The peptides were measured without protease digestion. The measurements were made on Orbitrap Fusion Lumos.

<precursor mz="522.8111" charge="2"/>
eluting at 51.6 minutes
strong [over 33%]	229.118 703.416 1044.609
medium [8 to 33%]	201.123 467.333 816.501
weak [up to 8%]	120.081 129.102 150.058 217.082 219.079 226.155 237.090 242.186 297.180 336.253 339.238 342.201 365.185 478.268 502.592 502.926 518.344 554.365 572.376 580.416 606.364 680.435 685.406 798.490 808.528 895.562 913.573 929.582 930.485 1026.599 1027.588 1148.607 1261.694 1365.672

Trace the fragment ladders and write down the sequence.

The neutral mass calculated from the precursor m/z 522.8111 and charge 2+ is 1043.608 Da.

y series, C-terminal end first, starting from the mass of water plus a proton (19.018):
y1 150.058: +131.040 = M
y2 237.090: +87.032 = S
y3 365.185: +128.095 = K
y4 478.268: +113.083 = L/I
y5 606.364: +128.096 = K
y6 703.416: +97.052 = P
y7 816.501: +113.085 = L/I
y8 929.582: +113.081 = L/I
Last y ion to whole peptide (MH+): 115.03 = D

b series (read from the N-terminus; start 1.007, a proton):
b2 229.118: +228.111 = a gap that could be D + L/I, or E + V, or M + P
b3 342.201: +113.083 = L/I
b ion 680.435: +338.234 = an open gap
b ion 808.528: +128.093 = K
b ion 895.562: +87.034 = S
From the final b ion to the full peptide (MH+, water subtracted): 131.04 = M

Peptide matched to the spectrum: DLLPKLKSM, computed mass 1043.605 Da. Caveat: nothing in these steps tells L from I.

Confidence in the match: 0.99
Fragment annotation: 150.058 [y(1)] | 201.123 [a(2)] | 219.079 [y(2)-H2O] | 226.155 [int. PK] | 229.118 [b(2)] | 237.090 [y(2)] | 242.186 [int. KL] | 339.238 [int. LPK] | 342.201 [b(3)] | 365.185 [y(3)] | 467.333 [int. PKLK] | 478.268 [y(4)] | 554.365 [int. PKLKS] | 606.364 [y(5)] | 680.435 [b(6)] | 685.406 [y(6)-H2O] | 703.416 [y(6)] | 798.490 [y(7)-H2O] | 808.528 [b(7)] | 816.501 [y(7)] | 895.562 [b(8)] | 929.582 [y(8)] | 1044.609 [prec]